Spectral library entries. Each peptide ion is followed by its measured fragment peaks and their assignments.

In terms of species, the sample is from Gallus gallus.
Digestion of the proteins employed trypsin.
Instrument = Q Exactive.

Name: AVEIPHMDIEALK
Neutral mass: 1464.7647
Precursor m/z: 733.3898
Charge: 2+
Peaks
[102.053,1080]
[110.072,2756] <imm H>
[120.081,1638]
[130.077,1771]
[136.076,1910]
[143.118,5537] <a2>
[147.113,2944] <y1>
[157.129,1499]
[159.092,1400]
[166.062,629]
[169.116,853]
[171.113,10000] <b2>
[175.116,1082]
[183.143,1086]
[185.127,1488] <AL internal>
[187.120,843]
[193.108,290]
[197.128,876]
[199.125,445]
[201.114,823]
[207.125,555]
[211.144,649] <IP internal>
[213.120,257]
[215.135,1366]
[219.150,587]
[223.108,229]
[225.112,262]
[229.118,781] <VE internal>
[235.122,2141]
[247.145,244]
[256.166,376]
[260.195,870] <y2>
[272.154,565]
[300.156,8413] <b3>
[314.170,487] <IEA internal>
[316.113,325]
[331.235,656] <y3>
[369.223,478]
[385.221,485]
[429.199,321] <DIEA internal>
[460.282,461] <y4>
[478.749,2211] <y8^2>
[481.187,1233] <PHMD internal>
[527.274,5151] <y9^2>
[566.272,446]
[573.361,651] <y5>
[594.271,964] <PHMDI internal>
[686.824,473]
[688.391,826] <y6>
[723.314,1499] <PHMDIE internal>
[755.414,579]
[794.351,2247]
[819.429,2115] <y7>
[828.271,696]
[887.429,473]
[893.408,443] <b8>
[907.437,2286]
[925.446,508]
[956.484,1270] <y8>
[959.300,601]
[1033.513,391]
[1053.542,8335] <y9>
[1134.556,1217]
[1166.594,533]
[1206.568,818] <b11>
[1290.627,679]
[1295.657,584] <y11>
Confidence: near certain

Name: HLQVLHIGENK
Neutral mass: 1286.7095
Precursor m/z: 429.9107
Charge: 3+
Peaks
[102.053,442]
[110.072,10000] <imm H>
[120.081,571]
[129.100,3323]
[130.085,934] <y1-NH3>
[136.076,220]
[138.066,354]
[143.118,509]
[147.111,1869] <y1>
[155.119,154]
[157.132,2898]
[167.056,222]
[171.111,743]
[173.101,363]
[175.119,1117]
[178.134,320]
[183.114,236]
[185.140,2135]
[187.073,315] <GE internal>
[201.099,469]
[209.093,212]
[213.160,498] <VL internal>
[221.129,147]
[223.156,2068] <a2>
[226.127,1014]
[231.114,132]
[240.098,310]
[242.159,665]
[244.154,1261]
[251.150,2223] <b2>
[255.145,934]
[261.152,1001] <y2>
[272.169,1461]
[341.181,555]
[349.188,258] <y6^2>
[361.183,1211]
[364.714,1154] <b6^2>
[379.213,1113] <b3>
[407.255,332]
[419.240,818]
[447.221,1067] <y4>
[478.277,1619] <b4>
[534.314,208]
[547.301,1750]
[560.304,813] <y5>
[563.376,271]
[591.362,1752] <b5>
[645.371,569]
[658.332,538]
[676.342,3503]
[697.365,591] <y6>
[728.431,367]
[747.379,3701]
Confidence: near certain

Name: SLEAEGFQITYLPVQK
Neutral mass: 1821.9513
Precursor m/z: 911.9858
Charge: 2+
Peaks
[102.056,1153] <imm E>
[104.053,245]
[110.072,2969]
[112.080,545]
[116.070,367]
[120.081,972] <imm F>
[126.055,216]
[129.093,1210]
[130.082,2150]
[136.076,2087] <imm Y>
[143.118,1340]
[147.113,742] <y1>
[156.077,3738]
[159.084,1083]
[167.081,222]
[169.130,1318]
[171.112,738]
[173.125,4878]
[175.113,1996]
[183.130,1526]
[185.097,1804]
[187.081,1028]
[197.127,1046]
[198.092,462]
[201.116,4856]
[203.106,1569]
[211.145,894]
[217.083,353]
[225.124,210]
[227.103,235]
[235.119,4348]
[239.129,758]
[242.118,4458]
[253.130,6797]
[258.133,1792]
[260.124,2510]
[265.118,262]
[270.155,800]
[272.162,593]
[275.170,1848] <y2>
[284.145,410]
[299.135,377]
[312.143,744]
[325.188,2430] <PVQ internal>
[327.203,394]
[330.158,2247]
[333.153,453] <GFQ internal>
[345.213,2198]
[355.197,587]
[366.214,316]
[369.146,441]
[373.201,1438]
[378.203,364] <ITY internal>
[383.195,431] <b4-H2O>
[398.199,258]
[401.204,729] <b4>
[444.279,387]
[454.266,460] <y4-NH3>
[471.293,10000] <y4>
[503.252,488]
[569.335,967]
[577.311,1394]
[584.379,1982] <y5>
[705.360,799]
[747.437,707] <y6>
[818.455,654]
[848.489,2067] <y7>
[947.487,1234]
[961.578,1434] <y8>
[1089.624,949] <y9>
[1100.467,759]
[1133.566,1009]
[1159.569,1185]
[1181.524,626]
[1293.703,1418] <y11>
[1296.621,1326]
[1424.680,927]
Confidence: near certain

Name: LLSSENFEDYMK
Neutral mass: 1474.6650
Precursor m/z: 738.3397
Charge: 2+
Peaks
[101.072,325]
[102.055,914] <imm E>
[104.053,324] <imm M>
[110.072,533]
[120.081,1265] <imm F>
[127.069,121]
[129.097,1729]
[130.080,798]
[136.076,869] <imm Y>
[145.097,314]
[147.106,2015]
[155.098,179]
[157.077,443]
[159.096,310]
[169.082,191]
[171.126,437]
[173.107,832]
[175.100,889]
[181.080,114]
[183.122,311]
[187.100,402]
[189.087,199]
[199.177,10000]
[201.116,680]
[211.134,271]
[213.142,304]
[218.158,291]
[227.168,4006]
[235.108,486]
[244.109,479]
[246.157,167]
[249.133,253]
[252.120,271]
[258.124,184]
[270.138,241]
[278.149,1107]
[284.125,247]
[286.104,526]
[289.188,193]
[296.191,238]
[301.116,201]
[314.207,412] <b3>
[387.201,201]
[392.142,316] <FED internal>
[403.230,549]
[418.157,227] <SSEN internal>
[441.217,1530] <y3>
[502.195,184]
[506.185,378] <NFED internal>
[516.316,338]
[538.230,181] <y4-H2O>
[551.261,358]
[556.243,1558] <y4>
[607.234,180]
[617.232,187]
[667.272,378] <y5-H2O>
[685.286,1256] <y5>
[765.355,210]
[779.370,875]
[809.295,354]
[832.353,1252] <y6>
[850.443,206]
[858.441,169]
[860.419,212]
[878.438,1104]
[929.370,296] <y7-NH3>
[946.397,1842] <y7>
[954.348,300]
[991.515,392]
[1057.433,282] <y8-H2O>
[1075.439,822] <y8>
[1091.538,264]
[1101.549,285]
[1162.473,1617] <y9>
[1231.486,594] <y10-H2O>
[1249.506,6279] <y10>
[1362.590,549] <y11>
Confidence: near certain

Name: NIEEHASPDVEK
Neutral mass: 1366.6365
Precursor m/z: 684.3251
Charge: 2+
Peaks
[102.056,1456] <imm E>
[110.072,2749] <imm H>
[112.088,165]
[120.081,765]
[129.100,4666] <y1-H2O>
[130.086,2465] <y1-NH3>
[136.076,414]
[141.102,466]
[147.113,4800] <y1>
[155.117,949]
[159.077,258] <AS internal>
[175.119,865]
[183.113,1123]
[198.089,150]
[200.139,10000] <a2>
[207.088,213]
[209.104,519] <HA internal>
[211.096,428]
[213.093,1003]
[216.098,206]
[228.134,3647] <b2>
[240.129,1203]
[244.115,679]
[246.183,172]
[249.113,378]
[258.143,2913] <y2-H2O>
[262.139,619]
[267.132,1389]
[276.155,2200] <y2>
[284.160,204]
[287.074,628]
[300.119,400] <SPD internal>
[304.161,264]
[310.176,323]
[312.154,387] <PDV internal>
[338.148,351] <EHA internal>
[340.150,338] <b3-NH3>
[355.122,411]
[357.177,1545] <b3>
[373.171,1100]
[375.221,2302] <y3>
[378.138,587] <EEH-H2O internal>
[390.196,737]
[396.151,657] <EEH internal>
[423.202,394]
[441.715,2236] <y8^2>
[444.208,304]
[467.187,390] <EEHA internal>
[486.222,548] <b4>
[497.244,615]
[506.241,566] <y9^2>
[508.216,593]
[528.228,450]
[542.733,458]
[552.745,368]
[554.220,765]
[561.756,1384] <y10-H2O^2>
[570.762,1439] <y10^2>
[575.752,792]
[583.772,501]
[587.305,3350] <y5>
[591.263,2285]
[595.284,909] <a5>
[623.279,1646] <b5>
[627.305,954] <y11^2>
[632.295,1620]
[637.255,265]
[666.312,826]
[674.336,3367] <y6>
[675.806,1531] <prec-NH3^2>
[694.316,2034] <b6>
[736.323,728]
[745.373,3369] <y7>
[766.296,767]
[781.347,2024] <b7>
[796.381,444]
[865.365,667]
[882.431,3025] <y8>
[924.442,575]
[976.400,626] <b9-NH3>
[993.427,3035] <b9>
[1011.472,1873] <y9>
[1053.485,594]
[1064.474,469]
[1092.491,1278] <b10>
[1122.499,735] <y10-H2O>
[1140.516,3455] <y10>
[1221.528,792] <b11>
Confidence: near certain

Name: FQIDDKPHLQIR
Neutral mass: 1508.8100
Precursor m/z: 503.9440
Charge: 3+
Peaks
[101.071,1649] <imm Q>
[104.053,842]
[110.072,10000] <imm H>
[113.069,329]
[116.069,200]
[120.081,8564] <imm F>
[127.087,214]
[129.100,3955]
[130.091,944]
[131.080,2100]
[136.076,1368]
[138.066,428]
[141.082,330]
[143.111,610]
[147.113,1857]
[149.042,198]
[159.082,1499]
[165.101,1339]
[167.055,417]
[169.111,510]
[171.104,579]
[173.115,618]
[175.117,2961] <y1>
[183.140,504]
[185.164,4028]
[187.097,1147]
[189.072,693]
[194.093,404]
[197.129,513]
[201.123,603]
[205.099,457]
[213.159,1881]
[215.123,715]
[221.107,723]
[226.127,707]
[229.118,294]
[231.113,424]
[235.115,665]
[239.112,2161]
[244.150,884]
[251.140,651]
[259.112,473]
[263.139,2014]
[267.111,2474]
[276.134,950] <b2>
[279.158,262]
[288.184,674]
[294.182,240]
[299.063,910]
[301.110,500]
[304.164,473]
[312.212,401]
[359.155,637] <DDK internal>
[382.231,542] <y6^2>
[395.186,404]
[446.280,464] <y7^2>
[485.723,461]
[508.250,1892]
[517.273,503]
[529.345,474] <y4>
[557.369,620]
[561.310,497] <y9^2>
[571.284,673]
[617.848,704] <y10^2>
[623.272,741]
[673.347,665]
[694.316,1836]
[717.326,1108]
[740.358,4685]
[763.458,3240] <y6>
[791.417,478]
[793.383,5142]
[802.404,502]
[869.400,3796]
[906.452,555]
Confidence: near certain